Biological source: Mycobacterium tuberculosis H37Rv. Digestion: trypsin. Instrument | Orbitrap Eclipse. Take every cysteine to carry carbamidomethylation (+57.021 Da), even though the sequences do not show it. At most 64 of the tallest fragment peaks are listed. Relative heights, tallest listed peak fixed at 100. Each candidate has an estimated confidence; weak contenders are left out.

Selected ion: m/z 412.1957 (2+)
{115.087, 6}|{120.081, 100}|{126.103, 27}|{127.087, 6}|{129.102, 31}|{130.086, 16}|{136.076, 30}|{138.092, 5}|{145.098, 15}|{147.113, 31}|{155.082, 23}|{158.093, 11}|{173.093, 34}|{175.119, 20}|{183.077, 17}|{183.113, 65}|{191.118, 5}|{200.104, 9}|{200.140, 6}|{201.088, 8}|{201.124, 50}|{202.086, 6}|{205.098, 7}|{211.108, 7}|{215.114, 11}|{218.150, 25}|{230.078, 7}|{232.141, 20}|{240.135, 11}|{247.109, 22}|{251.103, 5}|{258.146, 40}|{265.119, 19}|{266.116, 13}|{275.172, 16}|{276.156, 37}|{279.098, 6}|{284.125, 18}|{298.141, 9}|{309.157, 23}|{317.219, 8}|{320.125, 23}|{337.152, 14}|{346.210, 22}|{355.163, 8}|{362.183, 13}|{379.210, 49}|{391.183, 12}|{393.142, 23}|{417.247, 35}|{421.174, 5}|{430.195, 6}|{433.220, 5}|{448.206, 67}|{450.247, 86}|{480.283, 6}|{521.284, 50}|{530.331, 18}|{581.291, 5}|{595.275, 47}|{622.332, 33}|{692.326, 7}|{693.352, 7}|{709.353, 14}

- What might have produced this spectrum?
  EVFGDEK
Est. probability: 99%
Competing matches: none

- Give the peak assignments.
  120.081 [immonium F]; 448.206 [y4]; 201.124 [a2]; 595.275 [y5]; 258.146 [y2-H2O]; 276.156 [y2]; 129.102 [y1-H2O]; 147.113 [y1]; 320.125 [int. FGD]; 130.086 [y1-NH3]; 391.183 [y3]; 298.141 [y5(2+)]; 211.108 [b2-H2O]; 430.195 [y4-H2O]
Likely also present: EATAAFGR (2+), giving 175.119 [y1]; 201.088 [b2]; 232.141 [y2]; 379.210 [y3]; 450.247 [y4]; 521.284 [y5]; 622.332 [y6]